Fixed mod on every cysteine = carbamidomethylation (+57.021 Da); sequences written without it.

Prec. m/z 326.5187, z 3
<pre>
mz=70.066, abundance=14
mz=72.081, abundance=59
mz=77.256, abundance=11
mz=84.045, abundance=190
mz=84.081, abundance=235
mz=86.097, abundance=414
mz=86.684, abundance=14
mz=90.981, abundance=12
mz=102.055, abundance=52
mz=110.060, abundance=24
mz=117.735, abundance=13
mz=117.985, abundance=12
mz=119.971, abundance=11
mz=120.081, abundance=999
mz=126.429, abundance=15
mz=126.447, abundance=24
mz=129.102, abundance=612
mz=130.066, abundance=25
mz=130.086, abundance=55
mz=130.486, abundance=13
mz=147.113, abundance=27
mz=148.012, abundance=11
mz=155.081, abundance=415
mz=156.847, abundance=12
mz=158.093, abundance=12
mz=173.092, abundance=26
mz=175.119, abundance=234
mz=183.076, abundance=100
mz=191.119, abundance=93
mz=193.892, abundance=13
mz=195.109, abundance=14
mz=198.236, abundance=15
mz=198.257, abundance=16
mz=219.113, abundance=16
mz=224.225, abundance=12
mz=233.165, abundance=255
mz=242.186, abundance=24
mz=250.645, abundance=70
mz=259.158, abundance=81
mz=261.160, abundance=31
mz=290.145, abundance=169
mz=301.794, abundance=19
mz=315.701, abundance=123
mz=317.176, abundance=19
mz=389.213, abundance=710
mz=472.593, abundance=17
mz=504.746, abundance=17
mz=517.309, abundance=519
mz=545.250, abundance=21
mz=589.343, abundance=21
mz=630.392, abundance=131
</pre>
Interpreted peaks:
  175.119 y1 +R
  290.145 y2 +D
  389.213 y3 +V
  195.109 y3^2
  517.309 y4 +K
  259.158 y4^2
  630.392 y5 +L
  315.701 y5^2
  158.093 y1-17
  250.645 y4-17^2
  183.076 b2-18
  102.055 a1
  173.092 a2
  191.119 internal-AF-28
  219.113 internal-AF
  233.165 internal-FL-28
  242.186 internal-LK
  261.160 internal-FL
  72.081 immonium V
  84.045 immonium E-18
  84.081 immonium K-17
  86.097 immonium L/I
  120.081 immonium F
Best hit: EAFLKVDR, 99%
Mass error: +0.1 ppm | Share of listed intensity explained: 75% | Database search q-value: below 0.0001 | Taxon: Sordaria macrospora | Neutral mass: 976.534 Da | Order not shown by the fragments: E1-F3

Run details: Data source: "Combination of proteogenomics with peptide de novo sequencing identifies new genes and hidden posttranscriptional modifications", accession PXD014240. Sample: Sordaria macrospora. Recorded for this sample: strain: R19027 (wild type); genotype: wild type; genome: PRJNA391581; material: mycelium; time: 7 days; medium: BMM liquid medium; method: trypsin digestion, pH 8. Proteins were digested with trypsin.